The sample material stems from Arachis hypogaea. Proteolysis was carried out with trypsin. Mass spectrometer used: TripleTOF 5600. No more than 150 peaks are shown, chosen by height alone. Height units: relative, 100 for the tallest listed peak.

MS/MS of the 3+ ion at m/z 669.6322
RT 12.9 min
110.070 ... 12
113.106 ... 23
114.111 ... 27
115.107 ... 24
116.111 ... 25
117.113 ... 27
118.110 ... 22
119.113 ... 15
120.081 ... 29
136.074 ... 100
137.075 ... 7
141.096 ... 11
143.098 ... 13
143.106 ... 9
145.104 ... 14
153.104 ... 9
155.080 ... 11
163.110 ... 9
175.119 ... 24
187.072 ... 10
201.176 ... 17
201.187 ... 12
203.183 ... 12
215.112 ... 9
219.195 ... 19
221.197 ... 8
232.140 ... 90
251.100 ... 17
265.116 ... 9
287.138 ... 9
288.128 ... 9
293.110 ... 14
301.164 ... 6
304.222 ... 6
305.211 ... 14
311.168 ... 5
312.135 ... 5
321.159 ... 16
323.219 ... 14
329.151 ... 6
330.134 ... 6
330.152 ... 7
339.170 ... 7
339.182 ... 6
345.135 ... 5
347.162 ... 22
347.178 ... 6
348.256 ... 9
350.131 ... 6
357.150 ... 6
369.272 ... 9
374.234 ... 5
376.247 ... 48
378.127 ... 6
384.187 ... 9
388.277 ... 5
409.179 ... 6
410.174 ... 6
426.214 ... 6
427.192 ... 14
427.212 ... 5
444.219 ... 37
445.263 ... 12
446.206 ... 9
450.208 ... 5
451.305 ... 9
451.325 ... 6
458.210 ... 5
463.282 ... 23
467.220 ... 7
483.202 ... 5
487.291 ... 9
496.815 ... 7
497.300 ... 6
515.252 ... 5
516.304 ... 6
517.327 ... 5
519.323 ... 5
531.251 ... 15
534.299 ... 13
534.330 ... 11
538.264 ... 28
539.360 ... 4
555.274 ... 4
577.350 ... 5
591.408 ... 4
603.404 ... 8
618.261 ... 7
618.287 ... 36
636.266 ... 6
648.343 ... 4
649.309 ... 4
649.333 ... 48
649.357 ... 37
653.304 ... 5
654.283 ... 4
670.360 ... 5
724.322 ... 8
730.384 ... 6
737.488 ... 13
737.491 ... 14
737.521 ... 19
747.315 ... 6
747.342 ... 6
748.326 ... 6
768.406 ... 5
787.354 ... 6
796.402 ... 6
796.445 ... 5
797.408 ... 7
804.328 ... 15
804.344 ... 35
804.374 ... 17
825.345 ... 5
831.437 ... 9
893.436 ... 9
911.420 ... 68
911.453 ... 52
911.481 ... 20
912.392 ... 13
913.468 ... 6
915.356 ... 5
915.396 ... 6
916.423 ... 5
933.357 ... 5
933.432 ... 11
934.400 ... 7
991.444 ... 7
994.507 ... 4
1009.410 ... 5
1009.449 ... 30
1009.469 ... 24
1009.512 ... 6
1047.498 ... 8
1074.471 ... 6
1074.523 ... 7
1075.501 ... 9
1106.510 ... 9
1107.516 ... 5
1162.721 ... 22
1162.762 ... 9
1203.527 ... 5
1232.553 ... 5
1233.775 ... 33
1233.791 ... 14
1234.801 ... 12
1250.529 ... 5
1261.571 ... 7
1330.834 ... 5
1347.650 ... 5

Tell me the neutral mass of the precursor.
With 1.00728 as the proton mass, (m/z − 1.00728) × 3 = 2005.875 Da.

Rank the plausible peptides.
* [iTRAQ8plex]-ASADFDYEGESSPN[Deamidated]GR | 99%

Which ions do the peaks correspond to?
- y1, 175.119
- y2, 232.140
- y3, 347.162
- y4, 444.219
- y5, 531.251
- y6, 618.287
- y7, 747.315
- y8, 804.344
- b1, 376.247
- b2, 463.282
- b4, 649.357
- b5, 796.402
- b6, 911.453
- b7, 1074.523
- b8, 1203.527
- y2-NH3, 215.112
- y3-NH3, 330.134
- y4-NH3, 427.192
- y9-H2O, 915.396
- b2-H2O, 445.263
- b3-H2O, 516.304
- b6-H2O, 893.436
- a1, 348.256
- int(YEG), 350.131
- int(DFD), 378.127
- Imm-Y, 136.074
- tag ion, 305.211
- tag reporter, 113.106
- tag reporter, 114.111
- tag reporter, 115.107
- tag reporter, 116.111
- tag reporter, 117.113
- tag reporter, 118.110
- tag reporter, 119.113

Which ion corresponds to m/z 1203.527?
The ion b8 gives the peak at m/z 1203.527; it corresponds to the first 8 residues (ASADFDYE), charge 1+.

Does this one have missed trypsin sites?
Missed cleavages: none.

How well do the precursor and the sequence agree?
m/z calculated: 669.6342. Resulting error: -3.0 ppm.

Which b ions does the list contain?
b1, b2, b4, b5, b6, b7 and b8.